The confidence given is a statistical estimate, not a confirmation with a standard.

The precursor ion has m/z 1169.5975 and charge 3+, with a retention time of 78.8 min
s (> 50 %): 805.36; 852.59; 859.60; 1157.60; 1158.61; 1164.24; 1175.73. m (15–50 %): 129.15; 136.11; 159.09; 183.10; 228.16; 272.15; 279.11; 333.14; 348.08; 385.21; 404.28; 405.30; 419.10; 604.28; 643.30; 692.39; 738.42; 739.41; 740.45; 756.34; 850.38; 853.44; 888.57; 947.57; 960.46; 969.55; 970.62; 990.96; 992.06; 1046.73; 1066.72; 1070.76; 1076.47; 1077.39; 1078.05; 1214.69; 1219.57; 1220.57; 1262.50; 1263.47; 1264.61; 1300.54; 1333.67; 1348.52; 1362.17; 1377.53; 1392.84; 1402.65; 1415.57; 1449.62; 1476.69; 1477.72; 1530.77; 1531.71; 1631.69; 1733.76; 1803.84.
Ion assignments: 136.11 is Imm-Y, 159.09 is Imm-W, 272.15 is y2, 385.21 is y3, 692.39 is b6, 805.36 is b7, 852.59 is b14^2, 947.57 is y8, 1046.73 is b18^2, 1157.60 is y10, 1158.61 is y10 M+1, 1175.73 is b20^2, 1219.57 is b10, 1220.57 is b10 M+1, 1415.57 is y12, 1476.69 is b12, 1477.72 is b12 M+1, 1530.77 is y13, 1531.71 is y13 M+1, 1631.69 is y14, 1803.84 is y16
Possible identities:
* TRAYAEIWLDQEKVATTDEEPILGQTYLPR: 0.90
Mods: none; Formula: C157H244N40O51; Calculated monoisotopic mass: 3505.7729 Da; Intensity explained: 40%; Stretches of unproven order: T1-E6, W8-D10, Q11-E12, K13-V14, A15-T16, P21-I22, L23-Y27, P29-R30

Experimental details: Protease: trypsin. Acquisition: HCD on Orbitrap Fusion. MS2 resolution: low (0.5 m/z tolerance).